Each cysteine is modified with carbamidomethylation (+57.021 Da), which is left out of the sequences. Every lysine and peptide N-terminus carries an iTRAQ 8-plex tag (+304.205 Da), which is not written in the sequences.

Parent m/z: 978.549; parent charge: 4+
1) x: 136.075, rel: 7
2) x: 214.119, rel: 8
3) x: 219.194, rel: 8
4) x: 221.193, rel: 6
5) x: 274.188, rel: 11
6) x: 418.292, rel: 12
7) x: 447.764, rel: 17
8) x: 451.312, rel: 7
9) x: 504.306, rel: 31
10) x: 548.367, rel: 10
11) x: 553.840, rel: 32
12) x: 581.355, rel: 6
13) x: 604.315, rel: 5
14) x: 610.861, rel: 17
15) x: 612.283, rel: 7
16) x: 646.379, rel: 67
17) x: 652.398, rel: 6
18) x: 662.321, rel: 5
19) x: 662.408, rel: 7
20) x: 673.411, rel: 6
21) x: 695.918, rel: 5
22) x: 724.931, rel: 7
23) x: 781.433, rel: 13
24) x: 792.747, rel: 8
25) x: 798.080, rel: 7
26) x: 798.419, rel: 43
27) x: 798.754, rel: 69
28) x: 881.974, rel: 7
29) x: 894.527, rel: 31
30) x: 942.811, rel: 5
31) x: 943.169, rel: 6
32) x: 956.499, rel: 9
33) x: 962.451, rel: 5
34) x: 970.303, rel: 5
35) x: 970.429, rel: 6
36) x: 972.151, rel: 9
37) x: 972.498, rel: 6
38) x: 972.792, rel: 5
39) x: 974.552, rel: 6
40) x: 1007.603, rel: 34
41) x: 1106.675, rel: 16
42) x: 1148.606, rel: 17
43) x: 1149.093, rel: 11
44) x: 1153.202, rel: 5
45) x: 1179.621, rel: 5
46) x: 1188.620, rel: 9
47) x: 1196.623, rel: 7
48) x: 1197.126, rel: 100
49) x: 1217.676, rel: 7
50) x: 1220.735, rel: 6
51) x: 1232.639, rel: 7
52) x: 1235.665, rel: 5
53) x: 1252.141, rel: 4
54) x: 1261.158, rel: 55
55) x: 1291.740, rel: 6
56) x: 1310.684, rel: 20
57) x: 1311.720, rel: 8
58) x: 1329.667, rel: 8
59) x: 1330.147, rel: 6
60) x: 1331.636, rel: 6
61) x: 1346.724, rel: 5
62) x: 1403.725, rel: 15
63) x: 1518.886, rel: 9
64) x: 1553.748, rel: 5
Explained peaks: 136.075 = imm(Y), 214.119 = int VN, 581.355 = b2+, 652.398 = b3+, 781.433 = b4+, 798.419 = y19+++, 798.754 = y19+++ iso1, 894.527 = b5+, 1007.603 = b6+, 1106.675 = b7+, 1148.606 = y18++, 1188.620 = y19-NH3++, 1197.126 = y19++, 1220.735 = b8+, 1232.639 = y20++, 1252.141 = y21-H2O++, 1261.158 = y21++, 1291.740 = b9+, 1310.684 = y22++, 1518.886 = b12+
Call: YLAELLVNAVGAPPYGTDKDEELGLVTTTPR
Confidence: 0.90
Not ruled out: nothing close
PTMs: only the fixed ones
Chemical formula: C162[13C]14H284N42[15N]2O55
Calculated monoisotopic mass: 3910.1189 Da
Matched intensity: 52%
Bond coverage: 12 of 30
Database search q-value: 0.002
Taxon: Phaeodactylum tricornutum
Order not fixed by the main ion series: Y1-L2, P14-R31

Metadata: This one is from Phaeodactylum tricornutum. Trypsin digestion, iTRAQ 8-plex labelling, fractionation, IMAC phosphopeptide enrichment for phospho runs, LC-MS/MS on LTQ Orbitrap Velos or Velos Pro. Sample details: material: cells. Digestion enzyme: trypsin. Data acquired on LTQ Orbitrap Velos.